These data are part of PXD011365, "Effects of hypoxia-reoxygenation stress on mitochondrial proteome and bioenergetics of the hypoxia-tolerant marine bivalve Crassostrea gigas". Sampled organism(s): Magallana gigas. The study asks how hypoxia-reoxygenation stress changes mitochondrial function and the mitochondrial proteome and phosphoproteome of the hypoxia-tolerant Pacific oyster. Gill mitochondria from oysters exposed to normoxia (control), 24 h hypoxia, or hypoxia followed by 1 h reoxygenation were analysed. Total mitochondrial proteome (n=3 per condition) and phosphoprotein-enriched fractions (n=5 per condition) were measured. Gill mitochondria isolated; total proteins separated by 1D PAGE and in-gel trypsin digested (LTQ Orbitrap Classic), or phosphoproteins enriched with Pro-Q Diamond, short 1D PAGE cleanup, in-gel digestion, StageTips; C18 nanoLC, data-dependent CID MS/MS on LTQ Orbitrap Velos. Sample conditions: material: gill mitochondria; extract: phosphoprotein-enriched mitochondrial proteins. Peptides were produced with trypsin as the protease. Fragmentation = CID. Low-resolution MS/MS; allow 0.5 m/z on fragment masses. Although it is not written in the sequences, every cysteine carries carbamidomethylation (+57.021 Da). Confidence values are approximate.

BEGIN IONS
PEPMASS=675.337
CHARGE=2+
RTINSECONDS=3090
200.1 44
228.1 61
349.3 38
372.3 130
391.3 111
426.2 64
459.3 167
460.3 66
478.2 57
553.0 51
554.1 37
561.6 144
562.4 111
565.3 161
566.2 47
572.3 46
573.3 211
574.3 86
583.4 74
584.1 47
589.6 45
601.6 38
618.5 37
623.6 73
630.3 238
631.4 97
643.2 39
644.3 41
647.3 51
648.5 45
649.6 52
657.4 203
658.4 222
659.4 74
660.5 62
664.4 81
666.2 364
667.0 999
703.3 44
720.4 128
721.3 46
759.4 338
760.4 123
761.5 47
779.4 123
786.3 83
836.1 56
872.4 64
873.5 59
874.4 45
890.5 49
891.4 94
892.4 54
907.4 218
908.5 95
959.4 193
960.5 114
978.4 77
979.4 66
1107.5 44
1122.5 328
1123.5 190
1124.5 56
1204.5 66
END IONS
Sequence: NIYSIEGNSPQK
Assignment confidence: 0.99
PTMs: none
Theoretical neutral mass: 1348.6623 Da
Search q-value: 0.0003
From protein: Ig-like domain-containing protein (A0A8W8M8G3)
Location: 150-161
Protein's organism: Magallana gigas
Annotation: 200.1 = a2 | 228.1 = b2 | 372.3 = y3 | 391.3 = b3 | 459.3 = y4 | 478.2 = b4 | 561.6 = y10++ | 573.3 = y5 or b5-H2O | 618.5 = y11++ | 630.3 = y6 | 631.4 = y6 isotope | 666.2 = precursor-H2O++ | 703.3 = b6-NH3 | 720.4 = b6 | 721.3 = b6 isotope | 759.4 = y7 | 872.4 = y8 | 891.4 = b8 | 892.4 = b8 isotope | 959.4 = y9 | 978.4 = b9 | 1122.5 = y10 | 1123.5 = y10 isotope